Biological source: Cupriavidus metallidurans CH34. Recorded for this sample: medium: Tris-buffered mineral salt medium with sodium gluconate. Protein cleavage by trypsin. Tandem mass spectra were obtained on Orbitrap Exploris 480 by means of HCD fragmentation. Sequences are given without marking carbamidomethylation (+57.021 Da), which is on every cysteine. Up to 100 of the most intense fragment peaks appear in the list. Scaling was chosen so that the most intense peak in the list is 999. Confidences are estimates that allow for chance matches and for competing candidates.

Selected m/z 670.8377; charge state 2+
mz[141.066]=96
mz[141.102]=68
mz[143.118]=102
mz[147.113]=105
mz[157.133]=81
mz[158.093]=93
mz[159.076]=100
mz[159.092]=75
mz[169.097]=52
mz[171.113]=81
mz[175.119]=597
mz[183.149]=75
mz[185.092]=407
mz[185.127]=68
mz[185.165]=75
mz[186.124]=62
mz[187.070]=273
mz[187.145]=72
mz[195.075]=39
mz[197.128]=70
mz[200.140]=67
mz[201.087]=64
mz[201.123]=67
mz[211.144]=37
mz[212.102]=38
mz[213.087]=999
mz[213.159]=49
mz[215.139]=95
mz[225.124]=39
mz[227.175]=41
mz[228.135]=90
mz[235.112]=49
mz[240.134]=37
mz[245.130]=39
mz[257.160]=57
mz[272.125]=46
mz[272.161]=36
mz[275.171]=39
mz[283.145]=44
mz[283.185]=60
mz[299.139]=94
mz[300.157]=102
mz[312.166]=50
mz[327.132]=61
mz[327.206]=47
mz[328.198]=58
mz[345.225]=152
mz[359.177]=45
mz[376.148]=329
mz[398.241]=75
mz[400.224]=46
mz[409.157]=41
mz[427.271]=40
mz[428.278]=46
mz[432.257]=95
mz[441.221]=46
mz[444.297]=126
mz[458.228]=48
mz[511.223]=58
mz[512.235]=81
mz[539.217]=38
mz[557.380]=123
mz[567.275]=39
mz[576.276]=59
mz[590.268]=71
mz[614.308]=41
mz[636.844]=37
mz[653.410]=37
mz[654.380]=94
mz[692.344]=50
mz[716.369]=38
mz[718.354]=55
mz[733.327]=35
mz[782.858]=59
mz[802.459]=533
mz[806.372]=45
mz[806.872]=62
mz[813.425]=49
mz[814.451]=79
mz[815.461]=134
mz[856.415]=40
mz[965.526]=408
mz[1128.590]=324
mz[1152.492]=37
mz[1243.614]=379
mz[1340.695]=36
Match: PDYYMNLVAVR (high)
PTMs: none; Chemical formula: C61H93N15O17S; Monoisotopic mass: 1339.6595 Da; Error: +1.0 ppm; Backbone bonds with an ion: 8 of 10; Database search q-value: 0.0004; Species: Cupriavidus metallidurans; Residues whose order the peaks leave open: M5-N6, A9-V10
Assignments: 175.12 y1 +R | 345.23 y3 +AV | 444.30 y4 +V | 557.38 y5 +L | 802.46 y7 +MN | 965.53 y8 +Y | 1128.59 y9 +Y | 1243.61 y10 +D | 213.09 b2 +PD | 376.15 b3 +Y | 539.22 b4 +Y | 158.09 y1-NH3 | 257.16 y2-NH3 | 328.20 y3-NH3 | 427.27 y4-NH3 | 195.08 b2-H2O | 185.09 a2 | 511.22 a4 | 143.12 VA-CO internal | 171.11 VA internal | 185.17 LV-CO internal | 200.14 NL-CO internal | 213.16 LV internal | 228.14 NL internal | 299.14 YY-CO internal | 327.13 YY internal | 327.21 NLV internal | 359.18 MNL internal | 398.24 NLVA internal | 409.16 YMN internal